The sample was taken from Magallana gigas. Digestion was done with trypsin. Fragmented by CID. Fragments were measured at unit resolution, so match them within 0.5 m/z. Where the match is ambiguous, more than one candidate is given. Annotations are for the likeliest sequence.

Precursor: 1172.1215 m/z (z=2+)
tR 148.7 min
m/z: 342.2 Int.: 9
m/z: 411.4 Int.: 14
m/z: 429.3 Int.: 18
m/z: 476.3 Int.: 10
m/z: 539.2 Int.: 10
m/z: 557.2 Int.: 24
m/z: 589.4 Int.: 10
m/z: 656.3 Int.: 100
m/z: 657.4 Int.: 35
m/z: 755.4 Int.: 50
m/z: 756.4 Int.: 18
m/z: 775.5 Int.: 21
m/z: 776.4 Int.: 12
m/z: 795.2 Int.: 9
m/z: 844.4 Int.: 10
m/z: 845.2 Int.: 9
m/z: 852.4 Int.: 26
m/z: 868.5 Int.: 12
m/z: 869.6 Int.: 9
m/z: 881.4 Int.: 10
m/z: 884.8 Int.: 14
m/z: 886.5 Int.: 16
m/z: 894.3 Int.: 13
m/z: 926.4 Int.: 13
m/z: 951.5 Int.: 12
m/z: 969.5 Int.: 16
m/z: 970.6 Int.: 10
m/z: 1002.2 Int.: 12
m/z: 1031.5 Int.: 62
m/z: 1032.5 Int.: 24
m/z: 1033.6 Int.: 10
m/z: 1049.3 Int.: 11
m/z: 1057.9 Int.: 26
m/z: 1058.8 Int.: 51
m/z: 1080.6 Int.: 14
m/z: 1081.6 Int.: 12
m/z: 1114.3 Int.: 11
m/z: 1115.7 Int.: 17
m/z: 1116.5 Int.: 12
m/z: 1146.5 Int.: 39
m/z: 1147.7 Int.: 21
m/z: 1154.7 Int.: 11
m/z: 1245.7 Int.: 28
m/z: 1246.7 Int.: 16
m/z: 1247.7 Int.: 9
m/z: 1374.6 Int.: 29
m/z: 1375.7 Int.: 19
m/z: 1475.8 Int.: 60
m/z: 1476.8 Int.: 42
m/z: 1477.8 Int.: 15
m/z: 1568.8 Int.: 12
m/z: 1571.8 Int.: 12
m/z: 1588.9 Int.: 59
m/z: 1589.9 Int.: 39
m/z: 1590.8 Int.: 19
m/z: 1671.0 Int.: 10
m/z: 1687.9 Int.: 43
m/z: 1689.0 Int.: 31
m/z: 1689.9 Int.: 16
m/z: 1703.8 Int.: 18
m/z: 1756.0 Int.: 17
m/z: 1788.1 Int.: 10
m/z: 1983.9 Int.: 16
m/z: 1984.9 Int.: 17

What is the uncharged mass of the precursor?
A neutral mass of 2342.228 Da follows from (m/z − 1.00728) × 2.

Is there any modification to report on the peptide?
Yes, acetylation on the N-terminus.

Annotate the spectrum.
476.3 [y4+], 589.4 [y5+ +I], 775.5 [y7+ +GE], 1031.5 [y9+ +KQ], 1146.5 [y10+ +D], 1245.7 [y11+ +V], 1374.6 [y12+ +E], 1475.8 [y13+ +T], 1588.9 [y14+ +L], 795.2 [y14++], 1687.9 [y15+ +V], 844.4 [y15++], 894.3 [y16++ +V], 1115.7 [y20++], 342.2 [b3+ +[+42.0106]-ADL], 429.3 [b4+ +S], 557.2 [b5+ +Q], 656.3 [b6+ +V], 755.4 [b7+ +V], 868.5 [b8+ +L], 969.5 [b9+ +T], 1568.8 [b14+], 886.5 [y8-NH3+], 1571.8 [y14-NH3+], 1049.3 [y19-H2O++], 539.2 [b5-H2O+], 951.5 [b9-H2O+], 1080.6 [b10-H2O+], 657.4 [b6+ iso1], 756.4 [b7+ iso1], 776.4 [y7+ iso1], 970.6 [b9+ iso1], 1032.5 [y9+ iso1], 1147.7 [y10+ iso1], 1246.7 [y11+ iso1], 1375.7 [y12+ iso1], 1476.8 [y13+ iso1], 1589.9 [y14+ iso1], 1689.0 [y15+ iso1]

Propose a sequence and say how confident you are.
  [+42.0106]-ADLSQVVLTEVDKQGEIDTLK | 0.99

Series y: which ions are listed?
y4, y5, y7, y9, y10, y11, y12, y13, y14, y15, y16 and y20.